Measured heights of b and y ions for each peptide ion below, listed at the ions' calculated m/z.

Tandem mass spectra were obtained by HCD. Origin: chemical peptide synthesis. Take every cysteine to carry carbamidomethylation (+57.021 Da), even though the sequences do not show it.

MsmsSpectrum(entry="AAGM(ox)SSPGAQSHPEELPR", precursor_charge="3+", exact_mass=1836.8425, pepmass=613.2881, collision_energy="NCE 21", mz_array=np.array([659.331,746.363,702.847,848.391,347.138,521.202,434.170,143.081,740.394,200.103,610.805,819.881,546.775,549.735,582.294,482.746,964.485,727.304,370.701,439.230,618.255]), intensity_array=np.array([100,60,31,16,15,10,6,4,4,4,4,3,3,3,2,1,1,1,1,1,1]), annotation=["y12^2","y14^2","y13^2","y16^2","b4","b6","b5","b2","y6","b3","y11^2","y15^2","y9^2","b12^2","y10^2","y8^2","y8","b15^2","y6^2","y7^2","b7"])

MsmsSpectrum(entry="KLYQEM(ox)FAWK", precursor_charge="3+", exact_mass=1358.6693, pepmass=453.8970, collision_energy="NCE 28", mz_array=np.array([551.298,147.113,333.192,404.229,662.351,405.250,698.333,809.386,533.308,827.376,242.186,331.679,405.197]), intensity_array=np.array([100,44,38,38,30,19,18,15,14,13,12,6,6]), annotation=["y4","y1","y2","y3","b5","b3","y5","b6","b4","y6","b2","b5^2","b6^2"])

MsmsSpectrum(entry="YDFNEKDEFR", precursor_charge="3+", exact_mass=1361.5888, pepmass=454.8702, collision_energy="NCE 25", mz_array=np.array([600.270,542.757,469.222,566.257,279.098,322.187,694.352,451.230,823.394,937.437,175.119,347.680,412.201,426.166,540.209,669.251,456.690,283.632,912.373,521.212]), intensity_array=np.array([100,61,15,10,9,8,4,4,3,2,2,1,1,1,1,1,1,1,1,1]), annotation=["y9^2","y8^2","y7^2","y4","b2","y2","y5","y3","y6","y7","y1","y5^2","y6^2","b3","b4","b5","b7^2","y4^2","b7","b8^2"])

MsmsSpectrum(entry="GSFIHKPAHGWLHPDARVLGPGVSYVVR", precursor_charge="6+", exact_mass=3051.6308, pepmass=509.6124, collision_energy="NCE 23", mz_array=np.array([373.256,777.747,536.319,274.187,623.351,810.770,528.967,734.883,839.780,666.354,312.179,268.663,175.119,726.389,490.258,187.132,145.061,758.740,779.441,292.129,795.098,762.747,612.348,488.262,542.272,686.907,693.381,792.946,670.367,405.213,838.457,636.664,840.923,438.751,707.382,744.420,609.812,767.420,137.597]), intensity_array=np.array([100,75,50,50,43,21,20,15,14,12,12,11,10,7,6,5,5,4,4,4,3,3,3,3,3,2,2,2,2,2,2,2,2,2,1,1,1,1,1]), annotation=["y3","b22^3","y4","y2","y5","b23^3","y15^3","b13^2","b24^3","b12^2","y5^2","y4^2","y1","b20^3","b13^3","y3^2","b2","b21^3","y7","b3","y22^3","y21^3","y17^3","b9^2","b5","y13^2","y19^3","y15^2","b6","b4","b8","b17^3","b15^2","y8^2","b19^3","y14^2","b11^2","b7","y2^2"])